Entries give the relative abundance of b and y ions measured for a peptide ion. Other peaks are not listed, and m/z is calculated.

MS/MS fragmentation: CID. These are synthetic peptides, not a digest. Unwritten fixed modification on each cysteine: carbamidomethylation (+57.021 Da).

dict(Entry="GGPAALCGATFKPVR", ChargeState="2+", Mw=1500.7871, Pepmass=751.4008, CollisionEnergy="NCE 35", masses=[1035.540, 875.510, 1148.625, 694.379, 371.240, 354.177, 499.335, 610.334, 1219.662, 646.404, 467.261, 574.816, 1131.562, 818.488, 1003.467, 627.292, 518.274, 722.890, 1327.683, 283.140, 856.398, 684.313, 1290.699, 747.451, 614.811, 755.350, 645.853, 664.345, 274.187, 566.284, 438.259, 212.103, 1228.614, 1387.751], heights=[100.0, 70.6, 53.5, 49.6, 47.5, 26.2, 25.3, 20.8, 19.7, 19.3, 17.4, 15.2, 14.2, 14.0, 12.0, 10.1, 9.2, 8.9, 7.4, 5.5, 5.1, 3.6, 3.6, 3.0, 2.0, 1.7, 1.6, 1.5, 1.5, 1.2, 0.9, 0.7, 0.7, 0.1], ion=["y9+", "y8+", "y10+", "y13++", "y3+", "b5+", "y4+", "y11++", "y11+", "y5+", "b6+", "y10++", "b12+", "y7+", "b11+", "b7+", "y9++", "y14++", "b14+", "b4+", "b10+", "b8+", "y12+", "y6+", "b13++", "b9+", "y12++", "b14++", "y2+", "b12++", "y8++", "b3+", "b13+", "y13+"])

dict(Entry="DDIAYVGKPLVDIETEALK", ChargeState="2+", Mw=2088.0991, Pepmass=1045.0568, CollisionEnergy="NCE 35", masses=[1227.683, 1412.800, 930.030, 1511.868, 803.451, 578.246, 677.314, 1355.778, 918.478, 1286.663, 987.543, 837.969, 873.488, 415.182, 756.438, 561.324, 1017.546, 344.145, 1171.636, 1528.789, 734.336, 1674.931, 678.393, 690.367, 1130.630, 1399.747, 706.903, 1829.917, 614.345, 862.430, 1758.880, 1943.001, 915.462, 959.483, 331.234, 879.943, 1072.567, 815.422, 972.004, 1745.968, 460.277, 1629.837, 643.835, 764.898, 700.377, 586.322, 509.277, 480.245, 1859.052], heights=[100.0, 47.8, 32.5, 14.5, 11.3, 11.1, 9.0, 8.1, 8.1, 8.1, 7.7, 7.2, 7.2, 6.7, 5.2, 4.7, 4.5, 3.6, 3.6, 3.4, 3.4, 3.2, 3.2, 3.0, 2.2, 2.2, 2.2, 2.0, 1.9, 1.9, 1.6, 1.5, 1.4, 1.4, 1.3, 1.2, 0.9, 0.9, 0.9, 0.8, 0.6, 0.6, 0.6, 0.5, 0.4, 0.3, 0.2, 0.1, 0.1], ion=["y11+", "y13+", "y17++", "y14+", "y7+", "b5+", "b6+", "y12+", "y8+", "b12+", "y18++", "y15++", "y16++", "b4+", "y14++", "y5+", "y9+", "b3+", "b11+", "b14+", "b7+", "y15+", "y12++", "y6+", "y10+", "b13+", "y13++", "b17+", "y11++", "b8+", "b16+", "b18+", "b17++", "b9+", "y3+", "b16++", "b10+", "b15++", "b18++", "y16+", "y4+", "b15+", "b12++", "b14++", "b13++", "b11++", "y9++", "b9++", "y17+"])

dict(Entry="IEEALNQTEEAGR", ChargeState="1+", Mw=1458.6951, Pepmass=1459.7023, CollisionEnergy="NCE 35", masses=[1088.533, 1217.576, 904.412, 1017.496, 790.369, 662.310, 432.220, 1346.618, 561.263, 798.399, 1228.569, 1028.490, 1157.532, 556.298, 899.447, 1285.591, 443.214, 670.341], heights=[100.0, 99.7, 7.3, 6.8, 6.5, 5.8, 5.6, 4.5, 3.8, 3.0, 2.7, 1.8, 1.6, 1.4, 1.3, 1.1, 0.8, 0.6], ion=["y10+", "y11+", "y8+", "y9+", "y7+", "y6+", "y4+", "y12+", "y5+", "b7+", "b11+", "b9+", "b10+", "b5+", "b8+", "b12+", "b4+", "b6+"])

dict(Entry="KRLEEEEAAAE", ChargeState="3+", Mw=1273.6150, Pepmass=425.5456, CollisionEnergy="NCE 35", masses=[564.288, 528.770, 148.060, 219.098, 493.251, 457.733, 290.135, 361.172, 398.287, 393.211, 490.214, 143.105, 285.203, 328.690, 785.415, 656.373, 985.495, 619.257, 914.458, 877.342, 1056.532], heights=[100.0, 57.1, 9.0, 7.0, 3.3, 0.4, 0.3, 0.1, 0.1, 0.1, 0.1, 0.1, 0.1, 0.1, 0.1, 0.1, 0.1, 0.1, 0.1, 0.1, 0.1], ion=["b10++", "b9++", "y1+", "y2+", "b8++", "b7++", "y3+", "y4+", "b3+", "b6++", "y5+", "b2++", "b2+", "b5++", "b6+", "b5+", "b8+", "y6+", "b7+", "y8+", "b9+"])

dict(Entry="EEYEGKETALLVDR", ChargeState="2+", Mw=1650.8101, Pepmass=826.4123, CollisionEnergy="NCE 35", masses=[697.370, 916.510, 1101.626, 787.467, 761.891, 615.382, 502.298, 551.198, 551.317, 686.420, 1044.605, 1230.669, 1477.706, 865.357, 389.214, 1263.610, 736.315, 290.146, 1150.526, 1362.679, 1393.732, 1037.442, 966.405, 259.092, 522.806, 422.156, 608.220, 681.843, 632.309, 519.225, 394.237, 1522.775], heights=[100.0, 72.9, 67.2, 47.6, 33.8, 25.9, 25.5, 24.3, 24.3, 22.5, 18.2, 16.0, 11.2, 10.9, 10.6, 7.8, 7.0, 5.9, 5.5, 5.3, 4.2, 3.7, 3.7, 3.4, 3.4, 3.0, 2.8, 1.8, 1.5, 0.9, 0.5, 0.4], ion=["y12++", "y8+", "y10+", "y7+", "y13++", "y5+", "y4+", "b4+", "y10++", "y6+", "y9+", "y11+", "b13+", "b7+", "y3+", "b11+", "b6+", "y2+", "b10+", "b12+", "y12+", "b9+", "b8+", "b2+", "y9++", "b3+", "b5+", "b12++", "b11++", "b9++", "y7++", "y13+"])

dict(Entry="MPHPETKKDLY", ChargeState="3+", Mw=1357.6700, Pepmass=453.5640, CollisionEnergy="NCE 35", masses=[614.322, 384.219, 565.796, 410.192, 589.305, 497.266, 182.081, 592.255, 475.250, 229.101, 993.525, 538.287, 366.159, 295.165, 532.763, 333.695, 411.202, 296.631, 666.382, 767.430, 896.472, 463.212, 693.302, 347.155, 821.397], heights=[100.0, 41.8, 34.4, 16.1, 15.9, 13.3, 12.7, 6.9, 6.2, 5.8, 5.1, 3.9, 3.1, 1.1, 1.0, 0.9, 0.8, 0.7, 0.6, 0.5, 0.5, 0.3, 0.3, 0.2, 0.1], ion=["y10++", "y6++", "y9++", "y3+", "b10++", "y8++", "y1+", "b5+", "b8++", "b2+", "y8+", "y4+", "b3+", "y2+", "b9++", "y5++", "b7++", "b5++", "y5+", "y6+", "y7+", "b4+", "b6+", "b6++", "b7+"])